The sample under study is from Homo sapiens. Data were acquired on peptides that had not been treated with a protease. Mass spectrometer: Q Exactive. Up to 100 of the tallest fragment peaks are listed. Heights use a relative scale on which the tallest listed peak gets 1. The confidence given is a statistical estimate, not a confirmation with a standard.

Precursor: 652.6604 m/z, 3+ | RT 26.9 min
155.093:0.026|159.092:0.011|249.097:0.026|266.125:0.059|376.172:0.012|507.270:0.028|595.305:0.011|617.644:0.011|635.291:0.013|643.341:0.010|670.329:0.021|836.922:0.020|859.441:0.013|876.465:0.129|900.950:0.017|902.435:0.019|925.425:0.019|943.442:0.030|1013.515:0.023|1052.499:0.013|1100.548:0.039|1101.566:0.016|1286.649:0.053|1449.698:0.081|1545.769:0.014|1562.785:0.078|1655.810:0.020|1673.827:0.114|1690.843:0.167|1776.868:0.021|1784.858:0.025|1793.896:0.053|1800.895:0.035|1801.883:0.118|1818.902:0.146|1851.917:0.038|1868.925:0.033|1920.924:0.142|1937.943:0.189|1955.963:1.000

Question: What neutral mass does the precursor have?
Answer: M = (m/z − 1.00728) × 3 = 1954.959 Da.

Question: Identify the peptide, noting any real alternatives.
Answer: HQQLYWSHPRKFGQGS
P(correct): 0.99

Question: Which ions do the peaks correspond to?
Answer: 159.09 Imm-W, 249.10 b2-NH3, 266.13 b2, 376.17 b3-H2O, 507.27 b4, 670.33 b5, 836.92 y14-H2O^2, 859.44 y8-NH3, 876.47 y8, 900.95 y15-H2O^2, 925.43 b7-H2O, 943.44 b7, 1013.52 y9, 1100.55 y10, 1286.65 y11, 1449.70 y12, 1545.77 y13-NH3, 1562.79 y13, 1673.83 y14-NH3, 1690.84 y14, 1776.87 b14-NH3, 1793.90 b14, 1800.90 y15-H2O, 1801.88 y15-NH3, 1818.90 y15, 1955.96 parent

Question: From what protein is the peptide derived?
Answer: Small ribosomal subunit protein uS14 (RPS29, P62273), residues 3 to 18.

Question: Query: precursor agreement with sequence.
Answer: The calculated value is m/z 652.6590, and the resulting error is +2.2 ppm.

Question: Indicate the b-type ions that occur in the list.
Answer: b2, b4, b5, b7 and b14.

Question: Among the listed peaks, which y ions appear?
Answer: y8, y9, y10, y11, y12, y13, y14 and y15.